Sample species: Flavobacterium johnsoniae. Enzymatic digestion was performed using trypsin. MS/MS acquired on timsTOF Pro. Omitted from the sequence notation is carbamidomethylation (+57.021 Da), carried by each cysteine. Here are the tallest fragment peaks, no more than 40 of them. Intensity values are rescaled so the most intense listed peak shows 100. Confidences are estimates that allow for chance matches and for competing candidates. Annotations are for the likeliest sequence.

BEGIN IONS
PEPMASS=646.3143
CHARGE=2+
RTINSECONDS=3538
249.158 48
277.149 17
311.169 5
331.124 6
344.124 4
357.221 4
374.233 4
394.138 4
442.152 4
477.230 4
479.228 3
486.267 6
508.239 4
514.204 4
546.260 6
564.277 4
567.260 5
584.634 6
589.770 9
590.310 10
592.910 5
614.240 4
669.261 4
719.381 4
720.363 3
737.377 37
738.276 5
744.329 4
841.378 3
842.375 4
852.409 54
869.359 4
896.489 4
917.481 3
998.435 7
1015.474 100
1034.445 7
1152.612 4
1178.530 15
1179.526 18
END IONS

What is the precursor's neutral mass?
1290.614 Da, from (m/z − 1.00728) × 2.

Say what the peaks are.
374.233 = y3, 590.310 = y5, 737.377 = y6, 852.409 = y7, 1015.474 = y8, 508.239 = y8^2, 1178.530 = y9, 589.770 = y9^2, 719.381 = y6-H2O, 720.363 = y6-NH3, 998.435 = y8-NH3, 249.158 = a2, 331.124 = int(SEN), 1179.526 = y9 iso1

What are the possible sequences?
IYYDFSENLK
Match confidence: 99%
Other contenders: none